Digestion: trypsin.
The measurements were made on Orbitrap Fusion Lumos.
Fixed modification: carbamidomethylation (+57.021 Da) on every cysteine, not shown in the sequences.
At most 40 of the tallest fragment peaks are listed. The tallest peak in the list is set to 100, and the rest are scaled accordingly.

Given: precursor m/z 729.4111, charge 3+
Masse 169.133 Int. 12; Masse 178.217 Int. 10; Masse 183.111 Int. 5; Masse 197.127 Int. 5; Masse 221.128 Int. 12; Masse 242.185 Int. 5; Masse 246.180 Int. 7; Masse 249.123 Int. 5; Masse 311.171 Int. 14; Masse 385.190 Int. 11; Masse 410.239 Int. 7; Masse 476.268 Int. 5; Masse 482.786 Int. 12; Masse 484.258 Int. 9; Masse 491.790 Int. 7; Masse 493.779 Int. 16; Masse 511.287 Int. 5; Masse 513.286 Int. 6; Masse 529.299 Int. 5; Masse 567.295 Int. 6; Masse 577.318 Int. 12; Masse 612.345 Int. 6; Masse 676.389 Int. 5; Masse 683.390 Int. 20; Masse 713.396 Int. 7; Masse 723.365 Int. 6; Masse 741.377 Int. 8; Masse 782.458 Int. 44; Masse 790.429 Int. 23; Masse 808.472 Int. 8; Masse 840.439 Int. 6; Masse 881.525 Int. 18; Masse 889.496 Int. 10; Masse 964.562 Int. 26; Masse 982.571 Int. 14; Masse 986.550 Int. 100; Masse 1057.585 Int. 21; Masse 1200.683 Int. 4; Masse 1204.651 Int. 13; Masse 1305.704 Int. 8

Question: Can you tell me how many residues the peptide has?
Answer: The peptide is 21 residues long.

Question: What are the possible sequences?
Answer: GVLKPGMVVTFAPVNVTTEVK
Estimated probability: 99%

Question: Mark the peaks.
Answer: 169.133 PV-CO internal, 197.127 PV internal, 221.128 TF-CO internal, 242.185 a3+, 246.180 y2+, 249.123 TF internal, 311.171 PVN internal, 385.190 PGMV internal, 410.239 PVNV internal, 476.268 y4+, 482.786 b10-H2O++, 484.258 PGMVV internal, 491.790 b10++, 493.779 y9++, 511.287 PVNVT internal, 529.299 y10++, 577.318 y5+, 676.389 y6+, 683.390 b7+, 782.458 b8+, 790.429 y7+, 881.525 b9+, 889.496 y8+, 964.562 b10-H2O+, 982.571 b10+, 986.550 y9+, 1057.585 y10+, 1200.683 b12+, 1204.651 y11+, 1305.704 y12+

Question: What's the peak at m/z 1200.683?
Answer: m/z 1200.683 corresponds to b12+, i.e. the first 12 residues (GVLKPGMVVTFA), charge 1+.

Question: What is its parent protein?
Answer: Elongation factor 1-alpha 1 (EEF1A1, P68104), residues 270 to 290; it is shared, with other genes numbering 1.

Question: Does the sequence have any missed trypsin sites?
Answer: Count: 0.

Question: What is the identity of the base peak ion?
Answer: For m/z 986.550, the assignment is y9+: the last 9 residues (PVNVTTEVK), charge 1+.